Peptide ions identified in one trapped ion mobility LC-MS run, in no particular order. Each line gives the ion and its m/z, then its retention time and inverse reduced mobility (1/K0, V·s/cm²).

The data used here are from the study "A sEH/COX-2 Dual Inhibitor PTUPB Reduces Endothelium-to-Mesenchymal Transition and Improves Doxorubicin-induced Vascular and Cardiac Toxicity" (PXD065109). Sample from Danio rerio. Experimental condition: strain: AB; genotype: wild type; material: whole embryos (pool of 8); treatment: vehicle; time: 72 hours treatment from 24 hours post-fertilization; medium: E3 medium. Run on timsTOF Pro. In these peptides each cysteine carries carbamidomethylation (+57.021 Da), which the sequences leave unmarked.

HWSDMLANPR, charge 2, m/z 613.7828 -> 1/K0 0.942, RT 62.0 min
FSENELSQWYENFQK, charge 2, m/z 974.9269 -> 1/K0 1.105, RT 62.8 min
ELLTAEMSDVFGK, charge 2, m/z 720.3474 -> 1/K0 0.976, RT 64.1 min
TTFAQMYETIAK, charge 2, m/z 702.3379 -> 1/K0 0.970, RT 62.3 min
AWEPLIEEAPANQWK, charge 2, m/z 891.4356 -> 1/K0 1.068, RT 62.4 min
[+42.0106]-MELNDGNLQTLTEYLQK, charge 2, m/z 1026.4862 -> 1/K0 1.161, RT 63.6 min
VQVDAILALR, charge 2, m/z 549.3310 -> 1/K0 0.862, RT 63.7 min
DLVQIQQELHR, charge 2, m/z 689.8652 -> 1/K0 0.957, RT 60.2 min
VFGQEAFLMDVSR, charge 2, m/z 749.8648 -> 1/K0 0.988, RT 64.0 min
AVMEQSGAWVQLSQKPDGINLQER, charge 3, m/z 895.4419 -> 1/K0 0.951, RT 63.2 min
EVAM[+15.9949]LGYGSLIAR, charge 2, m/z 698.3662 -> 1/K0 0.975, RT 61.6 min
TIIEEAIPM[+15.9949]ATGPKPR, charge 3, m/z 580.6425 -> 1/K0 0.866, RT 63.1 min
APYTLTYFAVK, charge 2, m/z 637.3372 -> 1/K0 0.920, RT 62.3 min
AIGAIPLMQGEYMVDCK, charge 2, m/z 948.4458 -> 1/K0 1.120, RT 64.1 min
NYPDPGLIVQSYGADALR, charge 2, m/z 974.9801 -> 1/K0 1.123, RT 61.7 min
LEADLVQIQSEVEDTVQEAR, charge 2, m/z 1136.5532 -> 1/K0 1.259, RT 63.6 min
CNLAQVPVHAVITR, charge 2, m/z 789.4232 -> 1/K0 1.076, RT 61.6 min
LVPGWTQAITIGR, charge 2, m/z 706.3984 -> 1/K0 0.980, RT 63.5 min
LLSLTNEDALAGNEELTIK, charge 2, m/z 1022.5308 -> 1/K0 1.161, RT 61.7 min
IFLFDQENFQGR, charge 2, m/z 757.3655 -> 1/K0 1.013, RT 64.1 min
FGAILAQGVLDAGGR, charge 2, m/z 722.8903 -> 1/K0 0.984, RT 63.5 min
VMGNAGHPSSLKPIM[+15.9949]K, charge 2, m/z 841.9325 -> 1/K0 1.070, RT 63.2 min
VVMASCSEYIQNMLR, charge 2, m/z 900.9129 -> 1/K0 1.078, RT 61.5 min
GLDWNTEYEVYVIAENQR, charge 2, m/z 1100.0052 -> 1/K0 1.156, RT 62.8 min
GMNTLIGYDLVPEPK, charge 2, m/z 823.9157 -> 1/K0 1.043, RT 64.1 min
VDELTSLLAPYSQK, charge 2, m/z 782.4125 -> 1/K0 1.007, RT 62.9 min
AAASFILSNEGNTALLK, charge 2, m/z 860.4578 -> 1/K0 1.078, RT 61.5 min
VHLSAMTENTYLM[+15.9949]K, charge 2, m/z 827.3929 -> 1/K0 1.056, RT 61.2 min
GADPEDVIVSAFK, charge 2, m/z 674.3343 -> 1/K0 0.930, RT 62.2 min
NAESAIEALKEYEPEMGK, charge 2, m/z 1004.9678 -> 1/K0 1.209, RT 64.0 min
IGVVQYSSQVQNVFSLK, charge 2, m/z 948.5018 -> 1/K0 1.124, RT 64.2 min
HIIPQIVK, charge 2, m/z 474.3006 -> 1/K0 0.864, RT 63.9 min
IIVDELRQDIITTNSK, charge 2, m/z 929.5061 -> 1/K0 1.133, RT 63.2 min
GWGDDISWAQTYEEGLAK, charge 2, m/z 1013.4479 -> 1/K0 1.147, RT 61.8 min
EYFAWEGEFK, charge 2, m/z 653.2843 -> 1/K0 0.921, RT 61.4 min
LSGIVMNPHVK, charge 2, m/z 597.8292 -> 1/K0 0.940, RT 61.6 min
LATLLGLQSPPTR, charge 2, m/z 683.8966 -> 1/K0 0.980, RT 61.5 min
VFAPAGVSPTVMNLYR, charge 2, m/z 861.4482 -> 1/K0 1.065, RT 63.8 min
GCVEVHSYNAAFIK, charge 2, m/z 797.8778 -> 1/K0 1.077, RT 61.2 min
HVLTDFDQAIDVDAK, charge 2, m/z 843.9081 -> 1/K0 1.064, RT 62.6 min
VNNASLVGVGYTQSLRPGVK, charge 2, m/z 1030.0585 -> 1/K0 1.324, RT 61.6 min